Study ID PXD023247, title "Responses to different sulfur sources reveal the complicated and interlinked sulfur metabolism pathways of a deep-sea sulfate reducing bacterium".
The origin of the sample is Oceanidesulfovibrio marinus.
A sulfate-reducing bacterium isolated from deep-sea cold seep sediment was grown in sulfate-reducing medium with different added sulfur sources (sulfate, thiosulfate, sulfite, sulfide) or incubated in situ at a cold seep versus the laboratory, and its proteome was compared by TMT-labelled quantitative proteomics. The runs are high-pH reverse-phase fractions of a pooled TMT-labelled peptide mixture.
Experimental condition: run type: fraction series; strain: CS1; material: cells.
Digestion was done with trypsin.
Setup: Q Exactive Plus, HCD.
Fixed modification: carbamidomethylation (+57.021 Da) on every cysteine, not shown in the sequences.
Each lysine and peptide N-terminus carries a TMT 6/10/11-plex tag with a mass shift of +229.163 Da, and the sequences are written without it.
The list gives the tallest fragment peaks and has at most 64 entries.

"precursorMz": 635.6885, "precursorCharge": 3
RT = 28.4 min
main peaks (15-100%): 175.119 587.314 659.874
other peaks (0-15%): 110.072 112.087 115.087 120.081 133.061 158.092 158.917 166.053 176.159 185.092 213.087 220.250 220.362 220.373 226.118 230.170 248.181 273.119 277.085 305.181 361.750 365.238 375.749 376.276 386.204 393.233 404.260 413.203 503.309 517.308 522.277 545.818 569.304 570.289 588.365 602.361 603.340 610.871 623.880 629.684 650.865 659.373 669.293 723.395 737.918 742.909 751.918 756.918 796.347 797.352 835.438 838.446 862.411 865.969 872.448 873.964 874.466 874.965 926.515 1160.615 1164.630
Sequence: YKGPEGIDPSLDR
P(correct): 99%
Chemical formula: C79[13C]8H139N19[15N]2O26; Theoretical neutral mass: 1904.0409 Da; Share of listed intensity explained: 75%; Cleavages seen: 9 of 12; From protein: Transcription-repair-coupling factor (mfd, A0ABX6NC67); Protein positions: 563-575; Protein's organism: Oceanidesulfovibrio marinus; Neutral mass: 1904.044 Da; Order taken from the database: P4-E5, P9-S10, L11-D12
Fragment ions:
ion	m/z
b8++	659.874
y5	587.314
y1	175.119
intact tag	230.170
b5++	517.308
b12++	865.969
b6++	545.818
b7++	602.361
b3++	404.260
b2++	375.749
parent-H2O+++	629.684
b10++	751.918
b1	393.233
y5-NH3	570.289
b10-H2O++	742.909
y5-H2O	569.304
y2-NH3	273.119
y1-NH3	158.092
internal-IDPS	413.203
y12++	756.918
y8	872.448
y3-NH3	386.204
a1	365.238
internal-DP	213.087
internal-PS	185.092
R-NH3 immonium	112.087
b8-H2O++	650.865